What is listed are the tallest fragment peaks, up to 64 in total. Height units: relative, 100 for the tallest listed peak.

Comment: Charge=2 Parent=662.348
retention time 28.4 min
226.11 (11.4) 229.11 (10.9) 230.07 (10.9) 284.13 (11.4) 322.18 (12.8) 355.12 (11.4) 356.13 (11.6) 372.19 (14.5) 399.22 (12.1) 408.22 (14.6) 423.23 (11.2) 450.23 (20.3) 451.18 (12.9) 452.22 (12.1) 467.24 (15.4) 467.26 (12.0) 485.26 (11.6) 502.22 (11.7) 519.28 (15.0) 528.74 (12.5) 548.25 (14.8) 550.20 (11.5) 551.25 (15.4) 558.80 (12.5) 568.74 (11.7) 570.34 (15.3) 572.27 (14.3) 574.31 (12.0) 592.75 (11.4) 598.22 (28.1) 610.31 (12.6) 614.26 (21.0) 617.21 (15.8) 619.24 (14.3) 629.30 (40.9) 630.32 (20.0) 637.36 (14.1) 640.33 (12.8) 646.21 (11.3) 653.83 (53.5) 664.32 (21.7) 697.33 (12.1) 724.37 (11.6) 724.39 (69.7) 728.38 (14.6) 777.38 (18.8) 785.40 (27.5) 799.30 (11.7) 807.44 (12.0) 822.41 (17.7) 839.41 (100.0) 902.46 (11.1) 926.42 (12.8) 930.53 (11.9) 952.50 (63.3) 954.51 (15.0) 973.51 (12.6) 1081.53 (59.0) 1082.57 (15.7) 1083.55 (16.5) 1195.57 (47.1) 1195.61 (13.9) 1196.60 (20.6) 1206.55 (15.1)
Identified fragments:
- y2 +FR, 322.18
- y3 +T, 423.23
- y5 +TL, 637.36
- y6 +S, 724.39
- y7 +D, 839.41
- y8 +I, 952.50
- y9 +E, 1081.53
- y10 +N, 1195.57
- b3 +KNE, 372.19
- b4 +I, 485.26
- y4-NH3, 519.28
- b4-H2O, 467.26
- parent-NH3++, 653.83
Best hit: KNEIDSTLTFR, probability 0.90
Mods: none; Calculated monoisotopic mass: 1322.6830 Da; Explained intensity: 39%; Order not shown by the fragments: T7-L8, F10-R11

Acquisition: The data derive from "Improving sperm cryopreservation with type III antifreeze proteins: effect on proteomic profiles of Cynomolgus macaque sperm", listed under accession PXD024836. Proteolysis was carried out with trypsin. MS instrument: timsTOF Pro.